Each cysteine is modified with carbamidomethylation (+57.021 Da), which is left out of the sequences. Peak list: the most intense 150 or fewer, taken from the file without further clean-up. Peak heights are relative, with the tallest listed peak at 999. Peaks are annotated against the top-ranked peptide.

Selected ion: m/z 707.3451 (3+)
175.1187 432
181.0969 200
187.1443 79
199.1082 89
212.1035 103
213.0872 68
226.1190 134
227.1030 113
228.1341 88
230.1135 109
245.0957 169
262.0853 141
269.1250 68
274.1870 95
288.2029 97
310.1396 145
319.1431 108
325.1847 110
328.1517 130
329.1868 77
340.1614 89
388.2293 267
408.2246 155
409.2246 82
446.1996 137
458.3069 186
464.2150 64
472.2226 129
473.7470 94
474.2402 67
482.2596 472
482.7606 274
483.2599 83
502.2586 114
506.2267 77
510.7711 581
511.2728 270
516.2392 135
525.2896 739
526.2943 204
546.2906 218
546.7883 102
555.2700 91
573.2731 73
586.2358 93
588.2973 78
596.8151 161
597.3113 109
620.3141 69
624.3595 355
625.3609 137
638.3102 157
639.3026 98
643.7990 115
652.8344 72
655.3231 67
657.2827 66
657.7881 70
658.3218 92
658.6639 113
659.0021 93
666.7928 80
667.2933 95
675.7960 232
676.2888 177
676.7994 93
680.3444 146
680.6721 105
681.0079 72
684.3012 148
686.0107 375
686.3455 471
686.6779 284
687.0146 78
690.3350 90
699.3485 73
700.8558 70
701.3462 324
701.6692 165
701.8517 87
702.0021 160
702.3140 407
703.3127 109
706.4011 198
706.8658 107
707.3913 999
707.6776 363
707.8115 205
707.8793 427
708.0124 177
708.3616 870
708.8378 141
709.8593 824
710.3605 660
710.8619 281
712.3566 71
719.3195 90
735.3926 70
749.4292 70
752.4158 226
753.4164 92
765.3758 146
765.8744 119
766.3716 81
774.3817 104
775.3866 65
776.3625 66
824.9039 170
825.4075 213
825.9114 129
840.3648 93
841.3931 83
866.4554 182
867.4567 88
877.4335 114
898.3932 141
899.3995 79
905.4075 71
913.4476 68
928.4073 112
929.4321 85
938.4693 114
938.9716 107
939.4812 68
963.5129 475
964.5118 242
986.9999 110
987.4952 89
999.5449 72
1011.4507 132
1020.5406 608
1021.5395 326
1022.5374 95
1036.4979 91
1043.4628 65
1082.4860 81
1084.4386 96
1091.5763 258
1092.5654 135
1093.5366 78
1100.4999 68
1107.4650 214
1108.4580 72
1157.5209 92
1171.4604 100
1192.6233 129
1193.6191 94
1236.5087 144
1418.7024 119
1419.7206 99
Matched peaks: 709.86 y13²⁺; 525.29 y4; 710.36 y13²⁺ 13C; 1020.54 y9; 510.77 y9²⁺; 963.51 y8; 482.26 y8²⁺; 686.35 precursor-CH4SO³⁺ 13C; 175.12 y1; 702.31 b6; 686.01 precursor-CH4SO³⁺; 624.36 y5; 1021.54 y9 13C; 701.35 precursor-H2O³⁺; 686.68 precursor-CH4SO³⁺ 13C2; 710.86 y13²⁺ 13C2; 482.76 y8²⁺ 13C; 511.27 y9²⁺ 13C; 388.23 y3; 1091.58 y10; 964.51 y8 13C; 675.80 b13-H2O²⁺; 752.42 y6; 546.29 y10²⁺; 825.41 y15²⁺ 13C; 526.29 y4 13C; 866.46 y7; 676.29 b13-NH3²⁺; 824.90 y15²⁺; 701.67 precursor-NH3³⁺; 596.82 y11²⁺; 702.00 precursor-NH3³⁺ 13C; 638.31 b6-CH4SO; 408.22 b4-CH4SO; 684.30 b6-H2O; 765.38 y14-H2O²⁺; 310.14 internal TEP-H2O; 625.36 y5 13C; 226.12 internal AGP; 1011.45 b9-H2O; 328.15 internal TEP; 1192.62 y11; 472.22 b4; 825.91 y15²⁺ 13C2; 765.87 y14-H2O²⁺ 13C; 1418.70 y13; 502.26 y9-NH3²⁺; 227.10 internal EP; 928.41 b8; 597.31 y11²⁺ 13C; 230.11 internal TAG; 703.31 b6 13C; 774.38 y14²⁺; 212.10 internal PN; 546.79 y10²⁺ 13C; 1022.54 y9 13C2; 274.19 y2; 473.75 y8-NH3²⁺; 1193.62 y11 13C; 753.42 y6 13C; 1157.52 b11; 1036.50 b10-CH4SO; 690.34 internal PNQVHN; 340.16 internal PNQ; 199.11 internal EP-CO; 867.46 y7 13C; 228.13 internal QV; 483.26 y8²⁺ 13C2; 409.22 b4-CH4SO 13C; 766.37 y14-H2O²⁺ 13C2; 1082.49 b10-H2O; 588.30 y11-NH3²⁺; 687.01 precursor-CH4SO³⁺ 13C3; 506.23 b9-H2O²⁺; 573.27 b5; 700.86 y13-H2O²⁺; 735.39 y6-NH3; 269.13 internal GPN; 1100.50 b10
Best candidate: (+42.01)-M(+15.99)PGKTEPETAGPNQVHNVR - 85%; alternatively M(+15.99)PGK(+42.01)TEPETAGPNQVHNVR - 10%
Mods: acetylation on the N-terminus and oxidation on M1
Molecular formula: C88H142N28O31S
Precursor mass error: +0.9 ppm
Explained intensity: 62%
Bonds covered: 14 of 18
From protein: RAS protein activator like-3 (RASAL3, Q86YV0)
Protein positions: 184-202

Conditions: Sample organism: Homo sapiens. Recorded for this sample: run type: fraction series; strain: Jurkat; material: cell lysate; extract: ubiquitinated peptides (COFRADIC enrichment); method: Q Exactive. The peptides come from proteins digested with trypsin. Fragmentation: HCD.